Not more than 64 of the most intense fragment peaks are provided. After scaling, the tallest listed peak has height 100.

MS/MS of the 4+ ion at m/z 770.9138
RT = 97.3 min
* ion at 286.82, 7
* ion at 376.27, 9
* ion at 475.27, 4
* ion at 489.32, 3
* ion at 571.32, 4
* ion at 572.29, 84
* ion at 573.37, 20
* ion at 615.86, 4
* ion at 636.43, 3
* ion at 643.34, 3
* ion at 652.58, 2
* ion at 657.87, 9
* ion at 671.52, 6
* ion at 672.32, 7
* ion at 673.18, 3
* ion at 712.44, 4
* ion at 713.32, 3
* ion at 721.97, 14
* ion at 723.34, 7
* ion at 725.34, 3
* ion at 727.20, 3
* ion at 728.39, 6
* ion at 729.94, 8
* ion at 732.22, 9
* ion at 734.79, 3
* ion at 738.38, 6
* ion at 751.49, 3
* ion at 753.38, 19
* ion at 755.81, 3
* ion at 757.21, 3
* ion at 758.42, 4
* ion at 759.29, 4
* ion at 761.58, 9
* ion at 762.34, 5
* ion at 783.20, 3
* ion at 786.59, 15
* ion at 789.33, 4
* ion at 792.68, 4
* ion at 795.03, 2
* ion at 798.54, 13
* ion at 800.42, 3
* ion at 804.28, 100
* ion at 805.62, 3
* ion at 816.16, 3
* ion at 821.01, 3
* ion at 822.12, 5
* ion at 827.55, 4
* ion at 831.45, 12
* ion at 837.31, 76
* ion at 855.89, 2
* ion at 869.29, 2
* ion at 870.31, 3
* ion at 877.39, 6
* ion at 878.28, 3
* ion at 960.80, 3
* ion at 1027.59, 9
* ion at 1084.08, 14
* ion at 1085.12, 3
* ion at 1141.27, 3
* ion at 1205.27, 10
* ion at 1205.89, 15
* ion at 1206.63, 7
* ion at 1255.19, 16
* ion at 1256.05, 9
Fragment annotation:
  376.27 y1
  475.27 y2
  572.29 y3
  573.37 y3 iso1
  671.52 y4
  786.59 b10++
  798.54 b3-NH3
  800.42 y5
  1027.59 y7 or b14++
  1084.08 b15++
  1205.89 b17++
  1255.19 b18++
Assignment: (tmt)-DK(tmt)LDGNELDLS(ph)LSDLNEVPVK(tmt)
Confidence in the match: moderate, 70%
Runners-up: (tmt)-DK(tmt)LDGNELDLSLS(ph)DLNEVPVK(tmt) - very weak, 30%
The site of the modification is ambiguous.
Taxon: Homo sapiens

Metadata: Organism(s): Homo sapiens. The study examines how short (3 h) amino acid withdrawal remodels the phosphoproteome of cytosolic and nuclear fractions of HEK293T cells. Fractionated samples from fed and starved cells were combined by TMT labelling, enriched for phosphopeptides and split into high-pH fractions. Protein cleavage by trypsin. For these measurements the instrument was Orbitrap Fusion Lumos and fragmentation was done by CID. MS2 resolution: low (0.5 m/z tolerance).